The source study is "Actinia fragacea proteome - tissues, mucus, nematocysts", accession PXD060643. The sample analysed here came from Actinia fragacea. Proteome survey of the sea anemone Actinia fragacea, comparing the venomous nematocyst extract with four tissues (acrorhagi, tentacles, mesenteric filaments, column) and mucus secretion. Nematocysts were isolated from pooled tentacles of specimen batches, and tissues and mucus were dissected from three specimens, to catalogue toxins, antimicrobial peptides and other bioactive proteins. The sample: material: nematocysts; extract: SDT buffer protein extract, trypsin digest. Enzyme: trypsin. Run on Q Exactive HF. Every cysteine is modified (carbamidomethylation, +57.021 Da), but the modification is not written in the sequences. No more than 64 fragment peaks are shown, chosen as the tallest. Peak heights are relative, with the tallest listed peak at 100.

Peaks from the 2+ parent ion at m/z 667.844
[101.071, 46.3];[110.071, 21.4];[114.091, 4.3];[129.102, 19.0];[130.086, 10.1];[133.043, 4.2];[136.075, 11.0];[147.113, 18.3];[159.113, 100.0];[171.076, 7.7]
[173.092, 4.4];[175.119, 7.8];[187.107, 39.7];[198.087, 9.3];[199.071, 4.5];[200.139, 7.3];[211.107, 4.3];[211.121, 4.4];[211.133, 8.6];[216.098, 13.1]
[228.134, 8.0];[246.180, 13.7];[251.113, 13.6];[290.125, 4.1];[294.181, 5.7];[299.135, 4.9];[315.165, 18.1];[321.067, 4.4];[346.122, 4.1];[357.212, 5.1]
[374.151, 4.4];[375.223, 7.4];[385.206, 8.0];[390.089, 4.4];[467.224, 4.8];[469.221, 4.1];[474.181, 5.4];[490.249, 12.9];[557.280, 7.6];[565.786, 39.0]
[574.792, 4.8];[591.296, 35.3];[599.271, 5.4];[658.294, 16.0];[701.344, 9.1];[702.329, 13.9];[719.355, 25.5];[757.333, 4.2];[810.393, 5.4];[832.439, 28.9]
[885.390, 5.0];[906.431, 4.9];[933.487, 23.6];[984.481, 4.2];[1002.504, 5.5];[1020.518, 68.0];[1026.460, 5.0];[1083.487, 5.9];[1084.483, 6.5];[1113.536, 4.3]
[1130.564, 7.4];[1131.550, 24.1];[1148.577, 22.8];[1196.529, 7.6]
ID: SVQSTLQTDEVK (almost certain, 99%)
Elemental formula: C55H95N15O23
Backbone bonds with an ion: 10 of 11
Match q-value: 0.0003
Source protein: Erlin-1-like (LOC116289434, A0A6P8HAS1)
Position in protein: 60-71
Order not fixed by the main ion series: S1-V2
Fragment matches:
[101.071, 46.3] "imm Q";[110.071, 21.4] "?";[114.091, 4.3] "?";[129.102, 19.0] "y(1)-H2O+";[130.086, 10.1] "y(1)-NH3+";[133.043, 4.2] "?";[136.075, 11.0] "?";[147.113, 18.3] "y(1)+";[159.113, 100.0] "a(2)+";[171.076, 7.7] "?"
[173.092, 4.4] "?";[175.119, 7.8] "?";[187.107, 39.7] "b(2)+";[198.087, 9.3] "internal QS-H2O";[199.071, 4.5] "?";[200.139, 7.3] "internal VQ-CO";[211.107, 4.3] "?";[211.121, 4.4] "?";[211.133, 8.6] "?";[216.098, 13.1] "internal QS"
[228.134, 8.0] "internal VQ";[246.180, 13.7] "y(2)+";[251.113, 13.6] "?";[290.125, 4.1] "?";[294.181, 5.7] "?";[299.135, 4.9] "?";[315.165, 18.1] "b(3)+";[321.067, 4.4] "?";[346.122, 4.1] "internal TDE";[357.212, 5.1] "y(3)-H2O+"
[374.151, 4.4] "?";[375.223, 7.4] "y(3)+";[385.206, 8.0] "?";[390.089, 4.4] "?";[467.224, 4.8] "?";[469.221, 4.1] "?";[474.181, 5.4] "internal QTDE";[490.249, 12.9] "y(4)+";[557.280, 7.6] "?";[565.786, 39.0] "y(10)-H2O++"
[574.792, 4.8] "y(10)++";[591.296, 35.3] "y(5)+";[599.271, 5.4] "?";[658.294, 16.0] "?";[701.344, 9.1] "y(6)-H2O+";[702.329, 13.9] "y(6)-NH3+";[719.355, 25.5] "y(6)+";[757.333, 4.2] "?";[810.393, 5.4] "?";[832.439, 28.9] "y(7)+"
[885.390, 5.0] "?";[906.431, 4.9] "?";[933.487, 23.6] "y(8)+";[984.481, 4.2] "?";[1002.504, 5.5] "y(9)-H2O+";[1020.518, 68.0] "y(9)+";[1026.460, 5.0] "?";[1083.487, 5.9] "?";[1084.483, 6.5] "?";[1113.536, 4.3] "?"
[1130.564, 7.4] "y(10)-H2O+";[1131.550, 24.1] "y(10)-NH3+";[1148.577, 22.8] "y(10)+";[1196.529, 7.6] "?"